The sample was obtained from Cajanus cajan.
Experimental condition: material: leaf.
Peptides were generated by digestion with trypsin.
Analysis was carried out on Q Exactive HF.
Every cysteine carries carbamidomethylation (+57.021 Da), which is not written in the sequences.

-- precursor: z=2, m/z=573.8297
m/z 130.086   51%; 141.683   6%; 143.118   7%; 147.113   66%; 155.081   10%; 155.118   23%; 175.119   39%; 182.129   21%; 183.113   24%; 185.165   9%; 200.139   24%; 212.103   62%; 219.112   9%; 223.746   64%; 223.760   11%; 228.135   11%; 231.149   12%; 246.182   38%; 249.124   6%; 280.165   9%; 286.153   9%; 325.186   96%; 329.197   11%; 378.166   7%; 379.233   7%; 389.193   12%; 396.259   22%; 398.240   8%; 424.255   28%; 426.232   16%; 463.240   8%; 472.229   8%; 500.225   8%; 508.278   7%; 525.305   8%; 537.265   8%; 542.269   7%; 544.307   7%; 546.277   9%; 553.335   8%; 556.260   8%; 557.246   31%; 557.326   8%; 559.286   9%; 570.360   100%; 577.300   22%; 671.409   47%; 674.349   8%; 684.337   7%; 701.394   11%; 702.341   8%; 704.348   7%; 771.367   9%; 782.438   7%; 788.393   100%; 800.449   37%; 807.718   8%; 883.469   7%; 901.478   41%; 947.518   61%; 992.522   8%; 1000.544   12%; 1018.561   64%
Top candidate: KAFETPNLVK (confidence 0.99)
PTMs: none; Calculated monoisotopic mass: 1145.6445 Da; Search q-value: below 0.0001; Protein match: 5'-methylthioadenosine/S-adenosylhomocysteine nucleosidase (KK1_019578, A0A151TD53); Protein positions: 155-164; Species: Cajanus cajan; Precursor neutral mass: 1145.645 Da; Order not fixed by the main ion series: none
Fragment ions: y1 +K 147.113 | y2 +V 246.182 | y5 +PNL 570.360 | y6 +T 671.409 | y7 +E 800.449 | y8 +F 947.518 | y9 +A 1018.561 | b2 +KA 200.139 | b5 +FET 577.300 | b6 +P 674.349 | b7 +N 788.393 | b8 +L 901.478 | b9 +V 1000.544 | y1-17 130.086 | y5-17 553.335 | y7-18 782.438 | b2-18 182.129 | b2-17 183.113 | b3-18 329.197 | b5-18 559.286 | b7-17 771.367 | b8-18 883.469 | internal PN 212.103 | internal AF 219.112 | internal NL 228.135 | internal PNL 325.186 | internal FET 378.166 | internal PNLV 424.255 | internal TPNL 426.232